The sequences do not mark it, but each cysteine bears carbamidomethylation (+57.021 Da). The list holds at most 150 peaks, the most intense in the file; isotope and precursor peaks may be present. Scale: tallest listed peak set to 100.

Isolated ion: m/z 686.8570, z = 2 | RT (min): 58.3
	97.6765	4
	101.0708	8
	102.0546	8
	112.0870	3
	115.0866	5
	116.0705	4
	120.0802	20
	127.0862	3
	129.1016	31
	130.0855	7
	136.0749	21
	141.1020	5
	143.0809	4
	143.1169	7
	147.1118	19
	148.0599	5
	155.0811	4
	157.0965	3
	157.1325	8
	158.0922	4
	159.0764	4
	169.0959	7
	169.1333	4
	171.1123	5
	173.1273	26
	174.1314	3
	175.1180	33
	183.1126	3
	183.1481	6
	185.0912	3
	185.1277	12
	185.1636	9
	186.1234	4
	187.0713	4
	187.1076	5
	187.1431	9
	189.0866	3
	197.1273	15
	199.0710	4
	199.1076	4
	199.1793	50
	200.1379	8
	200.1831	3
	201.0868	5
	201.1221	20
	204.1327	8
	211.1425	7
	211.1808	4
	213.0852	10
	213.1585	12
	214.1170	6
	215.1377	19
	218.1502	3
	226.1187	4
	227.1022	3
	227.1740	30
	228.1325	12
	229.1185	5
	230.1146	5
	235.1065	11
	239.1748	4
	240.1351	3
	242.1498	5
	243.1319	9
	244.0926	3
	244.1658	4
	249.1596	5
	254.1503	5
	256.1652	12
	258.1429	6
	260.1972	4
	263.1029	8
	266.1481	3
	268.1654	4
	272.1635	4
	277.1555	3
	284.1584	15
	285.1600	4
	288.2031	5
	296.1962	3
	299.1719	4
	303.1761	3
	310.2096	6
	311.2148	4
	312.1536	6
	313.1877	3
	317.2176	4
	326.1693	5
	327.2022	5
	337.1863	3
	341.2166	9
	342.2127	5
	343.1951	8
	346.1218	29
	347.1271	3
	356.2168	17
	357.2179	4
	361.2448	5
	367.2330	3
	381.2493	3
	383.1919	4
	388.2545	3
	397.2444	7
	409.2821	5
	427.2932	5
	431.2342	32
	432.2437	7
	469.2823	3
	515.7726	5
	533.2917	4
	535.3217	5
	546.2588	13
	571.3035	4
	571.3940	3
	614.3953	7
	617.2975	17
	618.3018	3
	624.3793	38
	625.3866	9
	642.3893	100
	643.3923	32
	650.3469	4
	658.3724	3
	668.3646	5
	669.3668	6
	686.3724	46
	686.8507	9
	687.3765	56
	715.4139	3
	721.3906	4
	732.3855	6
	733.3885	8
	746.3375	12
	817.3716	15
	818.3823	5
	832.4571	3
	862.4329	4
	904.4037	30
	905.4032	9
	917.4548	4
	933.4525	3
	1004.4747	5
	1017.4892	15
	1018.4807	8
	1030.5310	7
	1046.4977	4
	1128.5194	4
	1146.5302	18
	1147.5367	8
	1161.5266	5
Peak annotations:
Imm-Q 101.0708
Imm-E 102.0546
Imm-R-NH3 112.0870
y1-NH3 158.0922
y1 175.1180
a2 199.1793
a2 isotope 200.1831
b2 227.1740
y2 303.1761
b3 356.2168
b3 isotope 357.2179
y3 431.2342
y4 546.2588
y5 617.2975
y5 isotope 618.3018
precursor++ 686.8507
y6 746.3375
y7 817.3716
y7 isotope 818.3823
y8 904.4037
y8 isotope 905.4032
y9 1017.4892
y10-H2O 1128.5194
y10 1146.5302
y10 isotope 1147.5367
Call: LIELSAEADQQR
ID confidence: 99%
Runners-up: none in contention
Molecular formula: C57H97N17O22
Calculated mass: 1371.6994 Da
Share of listed intensity explained: 25%
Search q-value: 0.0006
Neutral mass: 1371.699 Da
Apparently also in the isolation window: TVTDSM[+15.9949]ADFALGK, charge 2, m/z 686.33; its peaks: y1 147.1118, b2 201.1221, y2 204.1327, y3 317.2176, y4 388.2545, y5 535.3217, y6 650.3469

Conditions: The peptides come from proteins digested with trypsin. Which instrument and fragmentation? Q Exactive Plus and HCD.